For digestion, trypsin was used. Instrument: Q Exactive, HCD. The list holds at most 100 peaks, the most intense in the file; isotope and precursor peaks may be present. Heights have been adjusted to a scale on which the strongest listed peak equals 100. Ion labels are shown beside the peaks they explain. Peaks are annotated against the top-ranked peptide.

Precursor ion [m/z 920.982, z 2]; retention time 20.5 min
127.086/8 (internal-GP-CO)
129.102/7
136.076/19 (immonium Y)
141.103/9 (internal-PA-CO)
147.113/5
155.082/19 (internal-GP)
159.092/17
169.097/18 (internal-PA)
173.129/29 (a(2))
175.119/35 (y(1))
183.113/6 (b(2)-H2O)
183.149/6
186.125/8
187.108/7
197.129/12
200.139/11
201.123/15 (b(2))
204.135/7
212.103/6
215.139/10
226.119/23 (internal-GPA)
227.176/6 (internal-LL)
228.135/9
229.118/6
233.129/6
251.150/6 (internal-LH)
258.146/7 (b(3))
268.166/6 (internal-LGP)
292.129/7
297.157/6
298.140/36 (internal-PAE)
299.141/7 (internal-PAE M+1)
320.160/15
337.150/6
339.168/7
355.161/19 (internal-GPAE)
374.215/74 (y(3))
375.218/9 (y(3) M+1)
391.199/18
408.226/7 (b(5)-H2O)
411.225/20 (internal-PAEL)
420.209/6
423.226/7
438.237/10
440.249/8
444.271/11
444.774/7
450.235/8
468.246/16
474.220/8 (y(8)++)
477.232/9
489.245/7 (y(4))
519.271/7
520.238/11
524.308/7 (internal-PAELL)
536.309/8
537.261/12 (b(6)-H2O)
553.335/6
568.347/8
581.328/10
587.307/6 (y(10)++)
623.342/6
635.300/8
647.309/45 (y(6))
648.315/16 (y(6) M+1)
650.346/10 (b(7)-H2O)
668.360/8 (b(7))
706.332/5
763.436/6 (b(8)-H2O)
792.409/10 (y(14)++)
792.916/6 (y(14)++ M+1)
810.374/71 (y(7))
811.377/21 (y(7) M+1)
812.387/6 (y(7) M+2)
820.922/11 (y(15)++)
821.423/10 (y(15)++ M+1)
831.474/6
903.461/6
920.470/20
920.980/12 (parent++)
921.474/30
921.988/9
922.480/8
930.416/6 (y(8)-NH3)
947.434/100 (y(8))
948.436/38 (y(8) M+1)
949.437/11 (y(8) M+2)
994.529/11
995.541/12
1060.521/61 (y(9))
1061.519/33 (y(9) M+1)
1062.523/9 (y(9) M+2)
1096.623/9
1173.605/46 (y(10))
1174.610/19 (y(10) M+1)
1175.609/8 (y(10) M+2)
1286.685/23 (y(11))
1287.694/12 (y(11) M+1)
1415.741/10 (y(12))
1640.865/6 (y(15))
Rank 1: SLGPAELLLHYGTDAQR, 0.99
Formula: C81H129N23O26
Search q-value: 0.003
Observed mass: 1839.949 Da
Specificity: one end was not made by the enzyme
Residues the ladder does not order: S1-L2, P4-A5, G12-T13, A15-Q16